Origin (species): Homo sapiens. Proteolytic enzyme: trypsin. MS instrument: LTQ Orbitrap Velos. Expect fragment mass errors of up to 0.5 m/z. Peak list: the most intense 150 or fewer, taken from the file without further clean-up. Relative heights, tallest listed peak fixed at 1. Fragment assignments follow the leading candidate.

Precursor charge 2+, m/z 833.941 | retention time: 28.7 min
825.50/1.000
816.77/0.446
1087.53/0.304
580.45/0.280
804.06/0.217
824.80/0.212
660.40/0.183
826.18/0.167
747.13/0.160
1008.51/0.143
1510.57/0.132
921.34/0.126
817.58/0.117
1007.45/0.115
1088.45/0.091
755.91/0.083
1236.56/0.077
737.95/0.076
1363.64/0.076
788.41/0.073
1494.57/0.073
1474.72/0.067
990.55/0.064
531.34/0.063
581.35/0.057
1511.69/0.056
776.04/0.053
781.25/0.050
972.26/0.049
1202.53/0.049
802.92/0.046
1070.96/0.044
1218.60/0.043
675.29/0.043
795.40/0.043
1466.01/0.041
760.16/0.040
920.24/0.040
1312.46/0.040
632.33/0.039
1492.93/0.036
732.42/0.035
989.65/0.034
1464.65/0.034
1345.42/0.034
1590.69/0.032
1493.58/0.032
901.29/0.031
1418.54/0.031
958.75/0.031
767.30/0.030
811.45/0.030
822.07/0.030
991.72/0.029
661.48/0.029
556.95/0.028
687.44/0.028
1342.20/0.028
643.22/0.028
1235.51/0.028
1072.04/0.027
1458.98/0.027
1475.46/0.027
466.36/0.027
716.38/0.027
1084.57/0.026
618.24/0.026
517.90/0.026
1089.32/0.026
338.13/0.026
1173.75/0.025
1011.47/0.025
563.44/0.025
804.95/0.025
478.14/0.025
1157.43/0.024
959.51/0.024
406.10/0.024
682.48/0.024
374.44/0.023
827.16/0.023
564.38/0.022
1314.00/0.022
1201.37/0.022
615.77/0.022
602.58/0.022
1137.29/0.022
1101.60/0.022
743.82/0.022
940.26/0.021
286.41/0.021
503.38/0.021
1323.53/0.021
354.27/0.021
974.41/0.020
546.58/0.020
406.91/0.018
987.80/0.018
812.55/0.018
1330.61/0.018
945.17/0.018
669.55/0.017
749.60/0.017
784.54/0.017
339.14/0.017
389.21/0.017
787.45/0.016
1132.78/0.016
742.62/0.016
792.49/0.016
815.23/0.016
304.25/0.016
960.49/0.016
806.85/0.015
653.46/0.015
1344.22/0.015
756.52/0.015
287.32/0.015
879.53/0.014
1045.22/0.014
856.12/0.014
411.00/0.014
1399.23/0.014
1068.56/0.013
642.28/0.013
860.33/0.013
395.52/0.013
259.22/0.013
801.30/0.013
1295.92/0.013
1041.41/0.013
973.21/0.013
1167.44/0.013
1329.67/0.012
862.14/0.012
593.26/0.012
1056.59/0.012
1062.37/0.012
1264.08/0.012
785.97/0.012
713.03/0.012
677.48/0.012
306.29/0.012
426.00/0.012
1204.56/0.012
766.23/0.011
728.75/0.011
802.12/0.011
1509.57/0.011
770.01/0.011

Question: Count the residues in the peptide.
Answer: Residues: 13.

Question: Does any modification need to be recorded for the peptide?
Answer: Nope.

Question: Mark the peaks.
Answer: 338.13 -> y2+ +YR | 466.36 -> y3+ +K | 580.45 -> y4+ +N | 1007.45 -> y8+ | 1235.51 -> y10+ +VE | 1363.64 -> y11+ +Q | 1510.57 -> y12+ +F | 755.91 -> y12++ | 531.34 -> b4+ | 660.40 -> b5+ +E | 788.41 -> b6+ +Q | 1087.53 -> b9+ +IGE | 990.55 -> y8-NH3+ | 1218.60 -> y10-NH3+ | 643.22 -> b5-NH3+ | 1474.72 -> b12-H2O+ | 503.38 -> a4+ | 632.33 -> a5+ | 747.13 -> b12++ or y12-H2O++ | 824.80 -> precursor-H2O++ | 581.35 -> y4+ M+1 | 661.48 -> b5+ M+1 | 991.72 -> y8-NH3+ M+1 | 1088.45 -> b9+ M+1 | 1511.69 -> y12+ M+1

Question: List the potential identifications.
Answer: {"RFQVEQIGENKYR": "near certain"}

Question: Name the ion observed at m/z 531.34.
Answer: The peak at m/z 531.34 belongs to b4+, i.e. the first 4 residues (RFQV), charge 1+.

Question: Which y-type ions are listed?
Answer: y2, y3, y4, y8, y10, y11 and y12.

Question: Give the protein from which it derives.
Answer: Microtubule-actin cross-linking factor 1, isoforms 6/7 (MACF1, O94854), residues 3265 to 3277.

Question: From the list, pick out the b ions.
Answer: b4, b5, b6 and b9.